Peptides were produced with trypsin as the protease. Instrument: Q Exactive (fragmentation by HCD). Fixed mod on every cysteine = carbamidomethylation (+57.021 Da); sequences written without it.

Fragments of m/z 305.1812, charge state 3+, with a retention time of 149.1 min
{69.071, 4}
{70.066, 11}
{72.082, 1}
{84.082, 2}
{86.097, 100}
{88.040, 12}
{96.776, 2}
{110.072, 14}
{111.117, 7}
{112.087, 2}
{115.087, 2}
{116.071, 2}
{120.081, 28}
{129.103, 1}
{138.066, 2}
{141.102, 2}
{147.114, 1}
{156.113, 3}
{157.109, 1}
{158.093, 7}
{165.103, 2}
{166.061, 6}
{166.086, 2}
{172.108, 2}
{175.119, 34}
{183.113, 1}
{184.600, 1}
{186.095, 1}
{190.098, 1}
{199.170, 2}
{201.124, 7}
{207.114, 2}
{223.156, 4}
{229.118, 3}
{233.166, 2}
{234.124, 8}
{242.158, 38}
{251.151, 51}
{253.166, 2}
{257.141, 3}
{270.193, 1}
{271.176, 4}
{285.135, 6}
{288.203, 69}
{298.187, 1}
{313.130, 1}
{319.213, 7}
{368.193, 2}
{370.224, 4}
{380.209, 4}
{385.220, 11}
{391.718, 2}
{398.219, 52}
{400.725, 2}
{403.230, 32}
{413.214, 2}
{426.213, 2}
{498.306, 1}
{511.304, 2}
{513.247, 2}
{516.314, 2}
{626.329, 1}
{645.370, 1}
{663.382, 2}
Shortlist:
* HIFLDLR (65%)
* HILFDLR (10%)
* something unlisted (25%)
The peaks leave doubt about the order of one residue pair.
Observed mass: 912.522 Da
Marked peaks for the leading candidate: 86.097: immonium L/I, 88.040: immonium D, 110.072: immonium H, 112.087: immonium R-NH3, 120.081: immonium F, 157.109: y1-H2O, 158.093: y1-NH3, 175.119: y1, 201.124: LD-CO internal, 223.156: a2, 229.118: LD internal, 251.151: b2, 270.193: y2-H2O, 271.176: y2-NH3, 288.203: y2, 370.224: a3, 380.209: b3-H2O, 385.220: y3-H2O, 398.219: b3, 403.230: y3, 498.306: y4-H2O, 511.304: b4, 516.314: y4, 626.329: b5, 645.370: y5-H2O, 663.382: y5